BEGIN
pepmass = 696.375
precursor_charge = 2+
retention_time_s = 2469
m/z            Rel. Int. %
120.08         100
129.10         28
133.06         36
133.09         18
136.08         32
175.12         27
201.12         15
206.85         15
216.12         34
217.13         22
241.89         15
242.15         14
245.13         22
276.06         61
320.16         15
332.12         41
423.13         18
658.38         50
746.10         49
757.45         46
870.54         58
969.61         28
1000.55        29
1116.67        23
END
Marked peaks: 175.12: y1 +R, 658.38: y5, 757.45: y6 +V, 870.54: y7 +L, 969.61: y8 +V, 1116.67: y9 +F, 276.06: b2 +DC[Carbamidomethyl], 423.13: b3 +F, 242.15: internal LQ, 120.08: imm. F
Call: DC[Carbamidomethyl]FVLVLQELR
Assignment confidence: 0.99
Theoretical neutral mass: 1390.7279 Da; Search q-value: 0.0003; Organism: Toxoplasma gondii; Precursor neutral mass: 1390.735 Da; Residues whose order the peaks leave open: D1-C2, L7-L10

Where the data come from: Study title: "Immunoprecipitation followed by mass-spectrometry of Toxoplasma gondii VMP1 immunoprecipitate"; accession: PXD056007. The analysed material came from Toxoplasma gondii RH. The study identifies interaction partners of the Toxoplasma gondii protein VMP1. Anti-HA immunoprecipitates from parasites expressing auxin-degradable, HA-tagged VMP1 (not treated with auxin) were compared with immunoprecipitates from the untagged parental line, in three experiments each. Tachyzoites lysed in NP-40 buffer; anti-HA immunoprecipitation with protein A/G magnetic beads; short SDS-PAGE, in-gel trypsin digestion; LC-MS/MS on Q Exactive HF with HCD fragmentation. Recorded for this sample: strain: RH TIR1; material: tachyzoites grown in human foreskin fibroblasts; genotype: VMP1 auxin-inducible degron, HA-tagged; treatment: no auxin (IAA); time: 48 h post-infection; extract: anti-HA immunoprecipitate. Digestion was done with trypsin. The instrument was Q Exactive HF, and the fragmentation method was HCD.